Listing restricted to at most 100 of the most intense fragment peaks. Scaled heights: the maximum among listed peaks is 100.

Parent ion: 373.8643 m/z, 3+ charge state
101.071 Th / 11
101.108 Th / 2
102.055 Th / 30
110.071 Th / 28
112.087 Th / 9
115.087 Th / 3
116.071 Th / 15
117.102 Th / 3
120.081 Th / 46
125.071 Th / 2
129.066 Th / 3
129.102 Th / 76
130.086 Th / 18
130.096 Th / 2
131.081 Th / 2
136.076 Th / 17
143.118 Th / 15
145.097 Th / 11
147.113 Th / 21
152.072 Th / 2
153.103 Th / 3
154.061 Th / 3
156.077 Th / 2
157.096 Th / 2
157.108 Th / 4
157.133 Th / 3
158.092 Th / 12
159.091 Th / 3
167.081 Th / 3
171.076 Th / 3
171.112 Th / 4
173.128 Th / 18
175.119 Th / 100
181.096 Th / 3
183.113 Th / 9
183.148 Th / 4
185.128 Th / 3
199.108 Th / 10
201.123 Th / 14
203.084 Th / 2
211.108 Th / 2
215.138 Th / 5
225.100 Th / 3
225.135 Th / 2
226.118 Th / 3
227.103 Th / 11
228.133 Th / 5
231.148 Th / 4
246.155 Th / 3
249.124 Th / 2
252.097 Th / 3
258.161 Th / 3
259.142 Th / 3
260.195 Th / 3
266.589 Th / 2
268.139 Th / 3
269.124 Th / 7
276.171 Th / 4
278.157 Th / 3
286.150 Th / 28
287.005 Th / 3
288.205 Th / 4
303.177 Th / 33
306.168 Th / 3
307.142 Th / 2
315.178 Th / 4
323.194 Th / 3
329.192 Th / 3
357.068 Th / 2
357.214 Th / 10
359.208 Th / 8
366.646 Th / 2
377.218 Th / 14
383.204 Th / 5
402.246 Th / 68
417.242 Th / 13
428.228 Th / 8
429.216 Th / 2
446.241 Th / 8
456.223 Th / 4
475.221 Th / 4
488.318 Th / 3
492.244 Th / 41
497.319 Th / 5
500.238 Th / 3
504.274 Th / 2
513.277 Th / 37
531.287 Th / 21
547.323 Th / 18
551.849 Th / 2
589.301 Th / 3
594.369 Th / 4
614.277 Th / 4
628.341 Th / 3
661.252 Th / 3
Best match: KFTDPEVQR - 99%
PTMs: none
Monoisotopic mass: 1118.5720 Da
Precursor error: -0.8 ppm
Intensity explained: 52%
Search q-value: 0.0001
Source protein: Iron-sulfur cluster biogenesis chaperone, mitochondrial (hsp70-5, Q7RVX2)
Organism: Neurospora crassa
Marked peaks: 175.119 [y(1)] | 402.246 [y(3)] | 120.081 [immonium F] | 492.244 [b(4)] | 513.277 [y(4)-18] | 303.177 [y(2)] | 102.055 [immonium E] | 286.150 [y(2)-17] | 531.287 [y(4)] | 377.218 [b(3)] | 158.092 [y(1)-17] | 227.103 [int. PE] | 101.071 [immonium Q] | 199.108 [int. PE-28] | 112.087 [immonium R-17] | 359.208 [b(3)-18] | 228.133 [int. VQ] | 475.221 [b(4)-17] | 276.171 [b(2)] | 157.108 [y(1)-18] | 589.301 [b(5)] | 259.142 [b(2)-17] | 258.161 [b(2)-18] | 628.341 [y(5)] | 101.108 [a(1)] | 249.124 [int. FT]

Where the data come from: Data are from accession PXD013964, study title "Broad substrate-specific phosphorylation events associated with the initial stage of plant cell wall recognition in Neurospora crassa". The biological source of the sample is Neurospora crassa. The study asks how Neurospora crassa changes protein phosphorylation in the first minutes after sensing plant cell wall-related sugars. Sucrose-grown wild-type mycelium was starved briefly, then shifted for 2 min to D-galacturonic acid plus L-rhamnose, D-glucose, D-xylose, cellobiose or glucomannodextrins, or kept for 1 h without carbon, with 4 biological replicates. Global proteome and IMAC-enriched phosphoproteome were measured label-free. Enzymatic digestion was performed using trypsin. Source instrument: Q Exactive.